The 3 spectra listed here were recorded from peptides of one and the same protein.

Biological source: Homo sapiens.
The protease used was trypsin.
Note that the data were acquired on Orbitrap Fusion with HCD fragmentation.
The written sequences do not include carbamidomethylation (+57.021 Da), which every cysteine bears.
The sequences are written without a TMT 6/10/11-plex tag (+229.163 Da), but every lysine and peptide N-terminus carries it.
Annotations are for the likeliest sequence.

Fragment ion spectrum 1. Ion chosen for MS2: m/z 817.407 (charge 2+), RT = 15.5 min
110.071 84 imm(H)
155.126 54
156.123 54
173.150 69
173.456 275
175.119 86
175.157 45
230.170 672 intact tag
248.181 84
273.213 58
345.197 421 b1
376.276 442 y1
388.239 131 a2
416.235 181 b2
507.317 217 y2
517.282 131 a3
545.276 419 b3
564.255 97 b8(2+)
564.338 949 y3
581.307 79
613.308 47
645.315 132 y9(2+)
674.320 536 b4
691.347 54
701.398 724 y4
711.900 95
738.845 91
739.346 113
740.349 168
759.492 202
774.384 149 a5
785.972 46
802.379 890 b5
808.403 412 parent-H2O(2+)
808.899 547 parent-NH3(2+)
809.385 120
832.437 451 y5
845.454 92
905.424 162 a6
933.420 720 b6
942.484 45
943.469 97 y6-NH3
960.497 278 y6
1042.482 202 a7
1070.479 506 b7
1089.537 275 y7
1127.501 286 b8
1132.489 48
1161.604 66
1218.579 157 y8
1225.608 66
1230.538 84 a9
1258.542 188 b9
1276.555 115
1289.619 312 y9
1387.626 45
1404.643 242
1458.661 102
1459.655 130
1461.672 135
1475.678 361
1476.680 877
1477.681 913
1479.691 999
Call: DAEEQMHGMK, probability 99%

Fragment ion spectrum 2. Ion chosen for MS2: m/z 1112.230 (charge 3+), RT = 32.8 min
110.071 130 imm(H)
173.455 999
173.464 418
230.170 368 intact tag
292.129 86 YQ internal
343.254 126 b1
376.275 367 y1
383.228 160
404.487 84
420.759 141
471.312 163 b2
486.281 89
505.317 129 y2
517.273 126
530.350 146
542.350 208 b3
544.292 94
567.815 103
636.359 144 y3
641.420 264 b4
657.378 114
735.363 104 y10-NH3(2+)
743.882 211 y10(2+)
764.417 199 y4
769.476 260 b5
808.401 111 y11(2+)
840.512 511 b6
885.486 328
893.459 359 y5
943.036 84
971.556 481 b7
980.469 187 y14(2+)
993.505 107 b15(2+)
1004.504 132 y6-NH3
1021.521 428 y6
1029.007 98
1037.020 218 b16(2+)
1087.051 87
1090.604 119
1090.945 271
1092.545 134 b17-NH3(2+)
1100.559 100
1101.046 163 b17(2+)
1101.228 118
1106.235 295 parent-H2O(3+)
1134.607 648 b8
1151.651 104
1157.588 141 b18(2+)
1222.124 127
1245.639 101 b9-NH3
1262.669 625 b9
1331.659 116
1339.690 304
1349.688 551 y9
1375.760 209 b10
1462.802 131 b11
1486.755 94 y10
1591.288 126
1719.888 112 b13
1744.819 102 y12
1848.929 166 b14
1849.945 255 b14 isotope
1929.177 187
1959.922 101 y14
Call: LQAVQAMYQISQEEHSQLQEQMEK, probability 99%
Probably mixed in: NAELIDPSFQWYGPK, 2+, precursor 1112.10. Ions: 530.350 y3; 544.292 b3; 657.378 b4; 885.486 b6

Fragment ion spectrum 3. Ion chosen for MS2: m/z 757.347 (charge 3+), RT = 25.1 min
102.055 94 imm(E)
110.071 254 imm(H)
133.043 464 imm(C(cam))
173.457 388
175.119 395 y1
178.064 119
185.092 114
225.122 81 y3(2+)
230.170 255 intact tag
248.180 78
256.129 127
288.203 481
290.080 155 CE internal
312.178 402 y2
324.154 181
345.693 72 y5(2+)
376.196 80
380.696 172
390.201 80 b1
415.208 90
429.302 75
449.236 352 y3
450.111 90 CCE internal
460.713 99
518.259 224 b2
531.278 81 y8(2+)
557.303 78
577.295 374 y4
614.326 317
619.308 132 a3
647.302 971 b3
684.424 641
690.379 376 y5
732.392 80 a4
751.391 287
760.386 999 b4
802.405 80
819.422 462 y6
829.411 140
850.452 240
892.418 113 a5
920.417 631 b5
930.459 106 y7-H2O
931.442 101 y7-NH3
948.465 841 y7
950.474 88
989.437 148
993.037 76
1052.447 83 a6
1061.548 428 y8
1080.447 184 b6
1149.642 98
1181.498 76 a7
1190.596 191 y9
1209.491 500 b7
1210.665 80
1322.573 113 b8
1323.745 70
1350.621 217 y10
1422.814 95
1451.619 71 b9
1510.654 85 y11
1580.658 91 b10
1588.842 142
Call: CQELCCELEELQHHR, probability 99%

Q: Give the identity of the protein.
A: Coiled-coil domain-containing protein 136 (CCDC136, Q96JN2).

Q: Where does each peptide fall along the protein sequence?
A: DAEEQMHGMK (305-314), CQELCCELEELQHHR (317-331), LQAVQAMYQISQEEHSQLQEQMEK (860-883).

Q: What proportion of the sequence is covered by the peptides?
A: Coverage = 49/1154 residues = 4%.